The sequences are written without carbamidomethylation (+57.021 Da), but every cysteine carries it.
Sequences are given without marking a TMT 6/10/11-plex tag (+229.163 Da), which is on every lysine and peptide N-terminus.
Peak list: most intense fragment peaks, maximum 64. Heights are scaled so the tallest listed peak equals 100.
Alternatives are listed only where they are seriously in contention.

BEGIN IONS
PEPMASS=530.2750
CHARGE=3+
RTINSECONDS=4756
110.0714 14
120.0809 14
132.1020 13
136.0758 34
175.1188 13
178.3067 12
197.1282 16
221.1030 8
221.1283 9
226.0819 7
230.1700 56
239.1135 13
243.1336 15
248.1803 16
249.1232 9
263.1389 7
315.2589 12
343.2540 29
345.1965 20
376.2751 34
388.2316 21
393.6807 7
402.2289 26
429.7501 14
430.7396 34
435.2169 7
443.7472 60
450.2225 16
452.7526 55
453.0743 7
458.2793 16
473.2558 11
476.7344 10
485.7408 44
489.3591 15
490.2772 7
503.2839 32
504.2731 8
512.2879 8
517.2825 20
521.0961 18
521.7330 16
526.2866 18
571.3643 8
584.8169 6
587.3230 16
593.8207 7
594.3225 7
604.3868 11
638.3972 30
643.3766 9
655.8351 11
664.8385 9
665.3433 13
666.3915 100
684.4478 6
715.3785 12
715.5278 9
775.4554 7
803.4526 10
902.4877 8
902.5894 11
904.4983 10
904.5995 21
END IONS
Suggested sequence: IWHHTFYNEL (very strong)
Mods: only the fixed ones; Molecular formula: C74[13C]4H106N17[15N]O18; Monoisotopic mass: 1587.8037 Da; Mass error: -0.3 ppm; Explained intensity: 52%; Bond coverage: 7 of 9; Measured neutral mass: 1587.803 Da; Specificity: one end was not made by the enzyme; Residues the ladder does not order: W2-H3, Y7-N8
Fragment ions: {"110.07": "H immonium", "120.08": "F immonium", "132.10": "y1", "136.08": "Y immonium", "221.10": "internal HT-H2O", "221.13": "internal TF-CO", "230.17": "tag ion", "239.11": "internal HT", "243.13": "y2-H2O", "249.12": "internal TF", "315.26": "a1", "343.25": "b1", "402.23": "b4^2+", "443.75": "b5-H2O^2+", "452.75": "b5^2+", "517.28": "b6-H2O^2+", "526.29": "b6^2+", "638.40": "a3", "655.84": "b8-H2O^2+", "664.84": "b8^2+", "665.34": "b8^2+ iso1", "666.39": "b3", "775.46": "a4", "803.45": "b4", "904.50": "b5"}

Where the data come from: Organism: Mus musculus. Sample details: material: jejunal tissue. Digestion: trypsin. Instrument: Orbitrap Fusion Lumos; fragmentation: HCD.